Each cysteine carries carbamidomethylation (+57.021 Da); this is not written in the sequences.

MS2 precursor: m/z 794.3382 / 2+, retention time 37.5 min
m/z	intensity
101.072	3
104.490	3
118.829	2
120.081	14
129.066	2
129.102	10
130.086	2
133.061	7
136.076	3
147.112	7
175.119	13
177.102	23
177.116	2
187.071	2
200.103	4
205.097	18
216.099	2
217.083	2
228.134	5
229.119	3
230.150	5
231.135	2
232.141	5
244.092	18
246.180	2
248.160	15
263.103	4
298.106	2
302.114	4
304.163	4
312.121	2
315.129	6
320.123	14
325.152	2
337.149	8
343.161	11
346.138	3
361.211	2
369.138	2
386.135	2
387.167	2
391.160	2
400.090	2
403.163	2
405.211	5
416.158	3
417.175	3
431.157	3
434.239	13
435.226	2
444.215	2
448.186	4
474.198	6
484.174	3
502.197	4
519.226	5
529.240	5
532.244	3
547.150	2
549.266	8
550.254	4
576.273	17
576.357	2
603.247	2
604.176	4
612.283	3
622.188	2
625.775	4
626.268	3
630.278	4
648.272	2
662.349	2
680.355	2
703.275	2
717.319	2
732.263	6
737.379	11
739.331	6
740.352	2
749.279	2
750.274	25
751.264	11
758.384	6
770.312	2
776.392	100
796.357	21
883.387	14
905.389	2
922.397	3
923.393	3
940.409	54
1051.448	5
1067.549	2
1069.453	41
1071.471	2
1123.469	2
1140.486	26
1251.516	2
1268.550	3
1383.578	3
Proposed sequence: GFDQAEGSGYGNTER (confidence 99%)
Mods: none | Molecular formula: C65H94N20O27 | Theoretical neutral mass: 1586.6597 Da | Precursor error: +1.3 ppm | Share of listed intensity explained: 50% | Bonds covered: 12 of 14 | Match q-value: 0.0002 | Order taken from the database: G1-F2, G11-N12
Explained peaks:
m/z 101.072: Imm-Q
m/z 120.081: Imm-F
m/z 136.076: Imm-Y
m/z 175.119: y1
m/z 177.102: a2
m/z 187.071: int EG
m/z 200.103: int QA
m/z 205.097: b2
m/z 216.099: int NT
m/z 244.092: int DQ
m/z 263.103: int FD
m/z 302.114: b3-18
m/z 304.163: y2
m/z 315.129: int DQA
m/z 320.123: b3
m/z 391.160: int FDQ
m/z 405.211: y3
m/z 431.157: b4-17
m/z 448.186: b4
m/z 502.197: b5-17
m/z 519.226: b5
m/z 576.273: y5
m/z 625.775: y12-18^2
m/z 626.268: y12-17^2
m/z 739.331: y6
m/z 796.357: y7
m/z 883.387: y8
m/z 922.397: y9-18
m/z 923.393: y9-17
m/z 940.409: y9
m/z 1051.448: y10-18
m/z 1069.453: y10
m/z 1123.469: y11-17
m/z 1140.486: y11
m/z 1251.516: y12-17
m/z 1268.550: y12
m/z 1383.578: y13

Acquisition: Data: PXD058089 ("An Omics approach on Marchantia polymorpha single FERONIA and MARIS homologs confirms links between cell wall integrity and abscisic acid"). Species: Marchantia polymorpha. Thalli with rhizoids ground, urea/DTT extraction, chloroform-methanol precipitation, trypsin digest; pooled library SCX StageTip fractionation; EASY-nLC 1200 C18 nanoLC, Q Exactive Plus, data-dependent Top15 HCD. Recorded for this sample: run type: fraction series; material: thallus with rhizoids; pooled conditions: Tak-1, Tak-2, Mpfer-1, Mpmri-1; extract: strong cation exchange fractionation; fraction: SCX fraction 5. The proteins underwent trypsin digestion. These are HCD spectra acquired on Q Exactive Plus.